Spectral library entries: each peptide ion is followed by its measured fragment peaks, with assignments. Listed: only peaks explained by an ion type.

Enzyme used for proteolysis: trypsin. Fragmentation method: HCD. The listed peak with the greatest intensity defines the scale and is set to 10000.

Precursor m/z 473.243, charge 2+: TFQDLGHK
- 143.117 (215) internal LG-CO;
- 147.113 (791) y1;
- 167.092 (399) internal GH-CO;
- 171.112 (220) internal LG;
- 195.087 (608) internal GH;
- 221.128 (10000) a2;
- 231.112 (186) b2-H2O;
- 244.091 (488) internal QD;
- 249.123 (660) b2;
- 266.161 (739) y2-H2O;
- 276.132 (125) internal FQ;
- 284.171 (952) y2;
- 308.169 (203) internal LGH;
- 340.179 (225) y6-H2O^2+;
- 340.673 (627) y6-NH3^2+;
- 341.195 (946) y3;
- 391.159 (114) internal FQD;
- 422.718 (580) y7^2+;
- 436.266 (137) y4-H2O;
- 454.275 (1660) y4;
- 569.305 (2013) y5;
- 679.351 (1421) y6-H2O;
- 680.337 (3411) y6-NH3;
- 697.362 (2439) y6;
- 844.431 (495) y7
Match confidence: firm

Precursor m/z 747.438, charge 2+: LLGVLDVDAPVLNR
- 157.097 (676) internal GV;
- 169.097 (118) internal AP;
- 169.133 (213) internal PV-CO;
- 171.113 (186) internal LG;
- 175.119 (897) y1;
- 185.165 (253) internal VL-CO;
- 187.108 (187) internal DV-CO;
- 197.128 (215) internal PV;
- 199.180 (4890) a2;
- 201.123 (776) internal LD-CO;
- 213.160 (202) internal VL;
- 215.103 (135) internal DV;
- 227.175 (4639) b2;
- 229.119 (698) internal LD;
- 268.165 (187) internal APV;
- 270.181 (2153) internal LGV;
- 284.197 (7065) b3;
- 289.160 (253) y2;
- 328.188 (647) internal VLD;
- 355.270 (4277) a4;
- 383.192 (212) internal VDAP;
- 383.265 (2322) b4;
- 385.211 (1208) internal GVLD;
- 402.246 (564) y3;
- 581.342 (844) y5-NH3;
- 593.364 (228) b6-H2O;
- 598.368 (4299) y5;
- 611.379 (211) b6;
- 652.378 (634) y6-NH3;
- 669.404 (9766) y6;
- 784.430 (7007) y7;
- 883.498 (5376) y8;
- 981.504 (309) y9-NH3;
- 998.528 (9150) y9;
- 1111.610 (10000) y10;
- 1210.678 (762) y11;
- 1267.702 (4714) y12
Match confidence: firm

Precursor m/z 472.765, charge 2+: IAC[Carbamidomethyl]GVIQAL
- 157.133 (2620) a2;
- 185.128 (1873) b2;
- 203.139 (5200) y2;
- 270.181 (982) internal GVI;
- 289.096 (1566) internal AC[Carbamidomethyl]G;
- 313.186 (2421) y3-H2O;
- 317.128 (5425) internal C[Carbamidomethyl]GV;
- 331.200 (396) y3;
- 341.220 (1658) internal VIQ;
- 345.162 (914) b3;
- 388.164 (4082) internal AC[Carbamidomethyl]GV;
- 402.181 (1741) b4;
- 430.213 (1776) internal C[Carbamidomethyl]GVI;
- 501.249 (10000) b5;
- 586.340 (1310) a6;
- 614.334 (3225) b6;
- 742.395 (571) b7
Match confidence: firm

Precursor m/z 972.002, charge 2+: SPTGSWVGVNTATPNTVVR
- 175.118 (727) y1;
- 343.161 (996) b4;
- 655.361 (1116) y13-H2O^2+;
- 685.402 (3740) y6;
- 697.336 (1501) b7-H2O;
- 786.449 (1263) y7;
- 857.483 (1276) y8;
- 1072.573 (4329) y10;
- 1171.644 (1254) y11;
- 1228.661 (10000) y12;
- 1327.717 (3044) y13
Match confidence: firm